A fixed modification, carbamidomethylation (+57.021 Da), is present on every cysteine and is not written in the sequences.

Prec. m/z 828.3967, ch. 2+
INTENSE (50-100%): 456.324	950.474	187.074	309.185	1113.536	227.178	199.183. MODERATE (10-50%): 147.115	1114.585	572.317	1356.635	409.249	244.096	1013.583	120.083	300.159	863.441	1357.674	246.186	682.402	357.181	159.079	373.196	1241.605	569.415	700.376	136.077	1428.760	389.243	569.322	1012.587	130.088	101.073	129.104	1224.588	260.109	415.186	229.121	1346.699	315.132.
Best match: GELDQYSYQYYVK
Conf.: secure
PTMs: none; Precursor error: +16.5 ppm; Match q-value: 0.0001; Neutral mass: 1654.779 Da
Ions assigned: Q immonium = 101.073; y1-H2O = 129.104; y1-NH3 = 130.088; Y immonium = 136.077; y1 = 147.115; a2 = 159.079; b2 = 187.074; int(LD) = 229.121; int(DQ) = 244.096; y2 = 246.186; b3 = 300.159; int(LDQ) = 357.181; y3 = 409.249; b4 = 415.186; y4 = 572.317; y5 = 700.376; y6 = 863.441; y7 = 950.474; y8 = 1113.536; y9-NH3 = 1224.588; y9 = 1241.605; y10 = 1356.635

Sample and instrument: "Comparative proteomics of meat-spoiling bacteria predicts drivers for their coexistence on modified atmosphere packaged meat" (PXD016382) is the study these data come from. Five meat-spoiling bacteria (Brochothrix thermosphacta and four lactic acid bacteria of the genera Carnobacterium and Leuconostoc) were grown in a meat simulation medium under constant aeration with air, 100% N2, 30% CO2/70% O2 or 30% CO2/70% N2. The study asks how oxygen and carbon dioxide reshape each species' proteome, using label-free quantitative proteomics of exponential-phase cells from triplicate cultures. Enzymatic digestion was performed using trypsin. Spectra from Q Exactive HF-X, fragmentation method HCD.